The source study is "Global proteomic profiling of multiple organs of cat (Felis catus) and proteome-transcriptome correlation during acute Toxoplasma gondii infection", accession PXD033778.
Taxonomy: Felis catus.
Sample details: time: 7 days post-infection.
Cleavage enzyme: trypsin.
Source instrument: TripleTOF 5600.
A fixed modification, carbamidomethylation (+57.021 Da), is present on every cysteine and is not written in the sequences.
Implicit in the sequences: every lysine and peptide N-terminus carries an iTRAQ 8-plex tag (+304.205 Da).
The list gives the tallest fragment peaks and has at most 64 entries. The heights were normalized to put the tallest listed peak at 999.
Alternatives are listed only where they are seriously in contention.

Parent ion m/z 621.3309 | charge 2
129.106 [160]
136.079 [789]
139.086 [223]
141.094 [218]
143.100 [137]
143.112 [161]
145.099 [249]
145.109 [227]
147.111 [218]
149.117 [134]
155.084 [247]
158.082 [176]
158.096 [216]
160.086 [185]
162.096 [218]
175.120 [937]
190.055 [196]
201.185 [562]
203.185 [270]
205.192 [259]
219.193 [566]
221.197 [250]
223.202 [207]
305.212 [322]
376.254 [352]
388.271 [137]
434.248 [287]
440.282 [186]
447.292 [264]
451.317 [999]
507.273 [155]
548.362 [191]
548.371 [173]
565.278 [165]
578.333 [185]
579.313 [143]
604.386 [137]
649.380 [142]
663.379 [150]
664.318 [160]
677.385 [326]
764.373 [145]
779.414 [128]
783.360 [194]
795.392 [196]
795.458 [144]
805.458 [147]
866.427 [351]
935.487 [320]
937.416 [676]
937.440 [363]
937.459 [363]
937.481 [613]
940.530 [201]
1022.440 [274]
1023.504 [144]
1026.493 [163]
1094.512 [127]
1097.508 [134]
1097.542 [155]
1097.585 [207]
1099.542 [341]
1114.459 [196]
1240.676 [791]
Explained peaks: {"y1": 175.120, "b1": 376.254, "y7": 866.427, "b2": 447.292, "y1-NH3": 158.096, "y6": 795.392, "b3": 578.333, "y4": 565.278, "b5": 805.458}
Possible identities:
#1 AAMVQFDR 99%
Molecular formula: C47[13C]7H88N15[15N]O15S | Share of listed intensity explained: 16% | Cleavages seen: 6 of 7 | Source protein: Conserved oligomeric Golgi complex subunit 6 (COG6, A0ABI7Y848) | Order not shown by the fragments: F6-D7